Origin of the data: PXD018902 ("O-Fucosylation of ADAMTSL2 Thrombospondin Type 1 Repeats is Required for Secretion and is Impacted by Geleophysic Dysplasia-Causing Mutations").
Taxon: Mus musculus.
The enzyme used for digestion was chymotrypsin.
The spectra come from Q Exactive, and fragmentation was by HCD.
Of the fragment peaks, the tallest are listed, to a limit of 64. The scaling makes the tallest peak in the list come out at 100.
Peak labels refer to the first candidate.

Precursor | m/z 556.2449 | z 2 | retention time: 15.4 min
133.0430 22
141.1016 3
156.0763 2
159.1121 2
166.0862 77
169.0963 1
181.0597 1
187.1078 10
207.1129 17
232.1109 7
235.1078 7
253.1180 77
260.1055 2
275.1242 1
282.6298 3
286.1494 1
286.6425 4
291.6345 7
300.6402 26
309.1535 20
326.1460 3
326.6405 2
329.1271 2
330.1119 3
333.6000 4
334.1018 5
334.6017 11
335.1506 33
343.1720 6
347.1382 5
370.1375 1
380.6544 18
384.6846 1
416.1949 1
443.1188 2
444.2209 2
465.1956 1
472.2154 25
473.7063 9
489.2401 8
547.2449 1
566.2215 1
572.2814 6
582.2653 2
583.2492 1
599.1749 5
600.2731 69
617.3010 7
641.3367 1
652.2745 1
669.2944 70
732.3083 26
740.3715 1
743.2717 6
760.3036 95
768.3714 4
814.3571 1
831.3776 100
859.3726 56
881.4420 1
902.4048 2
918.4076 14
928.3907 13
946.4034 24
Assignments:
166.0862: y1
253.1180: y2
343.1720: b2
472.2154: b3
600.2731: b4
300.6402: b4^2
760.3036: b5
380.6544: b5^2
859.3726: b6
946.4034: b7
473.7063: b7^2
235.1078: y2-H2O
326.1460: b2-NH3
582.2653: b4-H2O
583.2492: b4-NH3
291.6345: b4-H2O^2
743.2717: b5-NH3
928.3907: b7-H2O
465.1956: b7-NH3^2
444.2209: a3
572.2814: a4
732.3083: a5
831.3776: a6
918.4076: a7
547.2449: precursor-H2O^2
159.1121: int. VS-CO
169.0963: int. VS-H2O
187.1078: int. VS
232.1109: int. C[Carbamidomethyl]V-CO
260.1055: int. C[Carbamidomethyl]V
329.1271: int. C[Carbamidomethyl]VS-H2O
347.1382: int. C[Carbamidomethyl]VS
133.0430: immonium C(cam)
Assignment: [Carbamidomethyl]-REEQC[Carbamidomethyl]VSF [likely]; RE[Carbamidomethyl]EQC[Carbamidomethyl]VSF [unlikely]
Observed mass: 1110.475 Da